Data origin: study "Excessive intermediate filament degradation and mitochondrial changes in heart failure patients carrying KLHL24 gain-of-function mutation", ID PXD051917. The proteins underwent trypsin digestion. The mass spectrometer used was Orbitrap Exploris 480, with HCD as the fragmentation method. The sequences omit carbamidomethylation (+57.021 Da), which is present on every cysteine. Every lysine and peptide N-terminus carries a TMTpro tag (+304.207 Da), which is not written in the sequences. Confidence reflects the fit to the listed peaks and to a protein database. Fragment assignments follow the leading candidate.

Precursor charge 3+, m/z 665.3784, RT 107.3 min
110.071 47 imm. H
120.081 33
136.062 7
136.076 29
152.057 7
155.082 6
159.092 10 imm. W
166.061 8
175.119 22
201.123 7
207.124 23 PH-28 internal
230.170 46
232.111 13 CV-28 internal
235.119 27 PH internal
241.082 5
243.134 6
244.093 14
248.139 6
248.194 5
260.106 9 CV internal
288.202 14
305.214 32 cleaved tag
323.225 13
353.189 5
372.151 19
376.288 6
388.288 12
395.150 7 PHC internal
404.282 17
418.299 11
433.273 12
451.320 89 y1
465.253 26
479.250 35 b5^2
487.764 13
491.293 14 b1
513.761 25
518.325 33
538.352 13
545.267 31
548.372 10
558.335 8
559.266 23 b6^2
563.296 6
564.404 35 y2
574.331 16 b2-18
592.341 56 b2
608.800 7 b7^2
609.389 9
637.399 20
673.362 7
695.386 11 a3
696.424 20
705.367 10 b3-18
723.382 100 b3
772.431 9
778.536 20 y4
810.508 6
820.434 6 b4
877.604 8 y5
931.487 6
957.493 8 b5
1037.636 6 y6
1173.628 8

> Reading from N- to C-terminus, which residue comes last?
Lysine, K.

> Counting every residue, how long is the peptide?
It contains 11 residues.

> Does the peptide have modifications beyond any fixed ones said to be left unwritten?
Modifications to report: none.

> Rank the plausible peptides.
WTMPHCVLTLK
How sure: 0.99

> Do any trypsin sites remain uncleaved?
None were missed.

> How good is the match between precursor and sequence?
Using the theoretical m/z of 665.3786, one obtains an error of -0.2 ppm.

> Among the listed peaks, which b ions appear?
b1, b2, b3, b4, b5, b6 and b7.